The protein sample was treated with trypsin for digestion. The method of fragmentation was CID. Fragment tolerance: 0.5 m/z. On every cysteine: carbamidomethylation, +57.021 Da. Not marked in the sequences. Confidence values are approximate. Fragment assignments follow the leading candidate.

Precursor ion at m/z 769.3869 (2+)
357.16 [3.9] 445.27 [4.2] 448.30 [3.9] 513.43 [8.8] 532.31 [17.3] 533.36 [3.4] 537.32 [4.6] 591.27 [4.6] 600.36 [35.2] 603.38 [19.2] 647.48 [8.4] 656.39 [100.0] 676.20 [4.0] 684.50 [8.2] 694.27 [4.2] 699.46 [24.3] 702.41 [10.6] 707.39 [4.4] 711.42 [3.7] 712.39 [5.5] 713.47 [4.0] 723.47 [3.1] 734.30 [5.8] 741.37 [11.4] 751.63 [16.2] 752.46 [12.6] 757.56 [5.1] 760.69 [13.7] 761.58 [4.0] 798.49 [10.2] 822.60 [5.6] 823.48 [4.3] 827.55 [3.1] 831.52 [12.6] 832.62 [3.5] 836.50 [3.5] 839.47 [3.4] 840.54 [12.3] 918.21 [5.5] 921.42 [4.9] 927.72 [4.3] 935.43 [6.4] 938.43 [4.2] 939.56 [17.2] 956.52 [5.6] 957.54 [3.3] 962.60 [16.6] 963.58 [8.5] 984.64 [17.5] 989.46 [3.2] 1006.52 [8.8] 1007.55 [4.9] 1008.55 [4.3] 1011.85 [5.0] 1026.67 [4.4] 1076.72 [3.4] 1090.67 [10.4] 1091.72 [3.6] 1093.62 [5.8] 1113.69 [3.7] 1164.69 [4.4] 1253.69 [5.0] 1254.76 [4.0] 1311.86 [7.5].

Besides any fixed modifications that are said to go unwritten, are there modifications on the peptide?
No.

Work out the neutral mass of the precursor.
By the relation M = (m/z − 1.00728) × 2, M is 1536.759 Da.

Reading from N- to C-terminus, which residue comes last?
Residue: lysine (K).

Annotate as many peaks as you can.
y4 (445.27) | y5 +S (532.31) | y6 +A (603.38) | y7 +V (702.41) | y8 +E (831.52) | y9 +M (962.60) | y10 +Q (1090.67) | y11 +Y (1253.69) | b4 (448.30) | b6 +QM (707.39) | b7 +E (836.50) | b8 +V (935.43) | b9 +A (1006.52) | b10 +S (1093.62) | b11 +A (1164.69) | y3-NH3 (357.16) | b9-NH3 (989.46) | y12 2+ or y7-H2O (684.50) | parent-H2O 2+ (760.69) | y5 iso1 (533.36) | y8 iso1 (832.62) | y9 iso1 (963.58) | b9 iso1 (1007.55) | y10 iso1 (1091.72) | y11 iso1 (1254.76)

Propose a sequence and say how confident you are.
GINYQMEVASAQVK (firm, 99%)